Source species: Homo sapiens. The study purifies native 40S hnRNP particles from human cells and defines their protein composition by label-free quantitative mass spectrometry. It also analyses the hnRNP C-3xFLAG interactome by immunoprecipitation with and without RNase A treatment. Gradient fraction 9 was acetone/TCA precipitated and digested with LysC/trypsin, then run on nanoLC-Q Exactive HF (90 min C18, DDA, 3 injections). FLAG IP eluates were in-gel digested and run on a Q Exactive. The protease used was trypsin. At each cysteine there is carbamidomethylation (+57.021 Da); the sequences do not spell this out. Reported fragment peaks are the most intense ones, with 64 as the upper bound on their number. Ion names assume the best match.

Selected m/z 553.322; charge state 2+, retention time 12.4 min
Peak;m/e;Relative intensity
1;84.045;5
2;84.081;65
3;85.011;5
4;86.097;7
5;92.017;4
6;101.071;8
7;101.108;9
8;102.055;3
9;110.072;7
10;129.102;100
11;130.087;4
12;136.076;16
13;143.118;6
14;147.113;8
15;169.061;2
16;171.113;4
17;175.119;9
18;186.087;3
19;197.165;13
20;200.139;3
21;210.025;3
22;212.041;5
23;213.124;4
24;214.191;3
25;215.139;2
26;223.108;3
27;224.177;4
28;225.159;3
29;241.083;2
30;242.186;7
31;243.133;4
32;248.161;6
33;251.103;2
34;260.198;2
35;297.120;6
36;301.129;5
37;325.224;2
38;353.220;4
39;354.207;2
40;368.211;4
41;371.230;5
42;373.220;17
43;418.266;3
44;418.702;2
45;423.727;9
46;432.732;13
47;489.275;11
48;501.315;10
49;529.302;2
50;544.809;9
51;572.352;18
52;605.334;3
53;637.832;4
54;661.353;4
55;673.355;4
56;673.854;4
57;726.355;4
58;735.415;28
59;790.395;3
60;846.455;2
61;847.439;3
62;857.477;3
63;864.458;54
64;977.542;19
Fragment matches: 175.119 y1 +R, 373.220 y3 +PT, 501.315 y4 +K, 572.352 y5 +A, 735.415 y6 +Y, 368.211 y6++, 864.458 y7 +E, 432.732 y7++, 977.542 y8 +I, 489.275 y8++, 242.186 b2 +KI, 371.230 b3 +E, 605.334 b5 +YA, 846.455 y7-H2O, 847.439 y7-NH3, 423.727 y7-H2O++, 224.177 b2-H2O, 225.159 b2-NH3, 353.220 b3-H2O, 101.108 a1, 214.191 a2, 544.809 prec-NH3++, 200.139 internal AK, 215.139 internal IE-CO, 243.133 internal IE, 84.045 imm. E-H2O, 84.081 imm. K-NH3, 86.097 imm. L/I, 102.055 imm. E, 136.076 imm. Y
Peptide: KIEYAKPTR [0.99]
Modified residues: none
Elemental formula: C50H84N14O14
Matched intensity: 59%
Backbone bonds with an ion: 7 of 8
Protein's organism: Homo sapiens
Termini: one end was not made by the enzyme